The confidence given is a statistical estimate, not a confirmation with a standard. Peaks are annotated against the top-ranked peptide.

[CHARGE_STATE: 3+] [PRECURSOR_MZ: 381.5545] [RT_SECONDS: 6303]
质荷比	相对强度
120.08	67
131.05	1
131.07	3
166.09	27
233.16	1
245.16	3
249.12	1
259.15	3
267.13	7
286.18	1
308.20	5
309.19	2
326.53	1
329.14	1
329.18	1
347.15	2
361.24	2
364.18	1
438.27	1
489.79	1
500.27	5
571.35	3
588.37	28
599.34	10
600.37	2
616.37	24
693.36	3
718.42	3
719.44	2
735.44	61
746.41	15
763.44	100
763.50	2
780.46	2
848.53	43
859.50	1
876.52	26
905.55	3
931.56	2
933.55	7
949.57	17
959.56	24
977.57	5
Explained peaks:
166.09  y1 +F
267.13  y2 +T
259.15  b4++
616.37  b5 +V
763.44  b6 +F
876.52  b7 +I
977.57  b8 +T
249.12  y2-H2O
500.27  b4-NH3
599.34  b5-NH3
746.41  b6-NH3
959.56  b8-H2O
588.37  a5
735.44  a6
848.53  a7
949.57  a8
120.08  imm F
Proposed peptide: RRGFVFITF
Estimated probability: 99%
Other contenders: -
Modifications: none | Elemental formula: C56H83N15O11 | Monoisotopic mass: 1141.6396 Da | Precursor error: +1.8 ppm | Intensity explained: 89% | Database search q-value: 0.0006 | Protein's organism: Homo sapiens | Measured neutral mass: 1141.642 Da

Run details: The sample comes from Homo sapiens. Recorded for this sample: material: primary tumor tissue (colon); clinical group: colorectal adenocarcinoma; extract: HLA class I peptides (W6/32 immunoprecipitation). No digest: the peptides were measured without adding a protease. Instrument = Orbitrap Ascend.